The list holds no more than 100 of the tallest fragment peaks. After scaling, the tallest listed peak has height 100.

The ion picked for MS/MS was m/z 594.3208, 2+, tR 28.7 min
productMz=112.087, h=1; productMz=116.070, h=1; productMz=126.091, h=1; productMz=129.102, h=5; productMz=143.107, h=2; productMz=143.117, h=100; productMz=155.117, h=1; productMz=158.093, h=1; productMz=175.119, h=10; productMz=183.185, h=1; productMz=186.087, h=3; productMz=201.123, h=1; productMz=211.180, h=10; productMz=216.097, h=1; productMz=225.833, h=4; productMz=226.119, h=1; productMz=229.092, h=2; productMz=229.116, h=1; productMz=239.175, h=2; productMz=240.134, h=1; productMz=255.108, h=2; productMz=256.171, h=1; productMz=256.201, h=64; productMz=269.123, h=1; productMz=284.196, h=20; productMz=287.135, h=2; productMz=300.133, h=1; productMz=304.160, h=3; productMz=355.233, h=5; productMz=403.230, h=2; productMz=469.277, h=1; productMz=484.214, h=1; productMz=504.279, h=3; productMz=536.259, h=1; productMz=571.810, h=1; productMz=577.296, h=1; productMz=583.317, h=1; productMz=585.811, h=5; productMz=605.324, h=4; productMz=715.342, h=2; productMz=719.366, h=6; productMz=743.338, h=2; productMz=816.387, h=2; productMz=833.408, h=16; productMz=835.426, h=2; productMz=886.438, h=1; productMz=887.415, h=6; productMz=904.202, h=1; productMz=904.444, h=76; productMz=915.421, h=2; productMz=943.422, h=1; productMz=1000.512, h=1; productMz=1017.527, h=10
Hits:
1. [+57.0215]-LIANNTTVER, probability 0.85
2. something unlisted, probability 0.15
Calculated monoisotopic mass: 1186.6306 Da
Error: -3.0 ppm
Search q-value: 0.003
Protein: Actin-like protein 6A (ACTL6A, O96019)
Protein positions: 380-389
Organism: Homo sapiens
Residues whose order the peaks leave open: none
Peak assignments: a1 = 143.117, y8 = 904.444, a2 = 256.201, b2 = 284.196, y7 = 833.408, y1 = 175.119, y9 = 1017.527, y8-NH3 = 887.415, y6 = 719.366, b3 = 355.233, precursor-NH3++ = 585.811, y5 = 605.324, y2 = 304.160, y4 = 504.279, internal AN = 186.087, y7-NH3 = 816.387, y3 = 403.230, y2-NH3 = 287.135, internal NN = 229.092, b4 = 469.277, internal NT = 216.097, y1-NH3 = 158.093, y8-H2O = 886.438, immonium R-NH3 = 112.087, internal TV = 201.123, b5 = 583.317, internal VE = 229.116

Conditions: The sample was prepared from Homo sapiens. Conditions of this sample: strain: Expi293F; material: purified recombinant PBAF complex bound to acetylated nucleosome; treatment: DSS cross-linking with ADP-BeF3. Cleavage enzyme: trypsin. Acquisition: HCD on Q Exactive.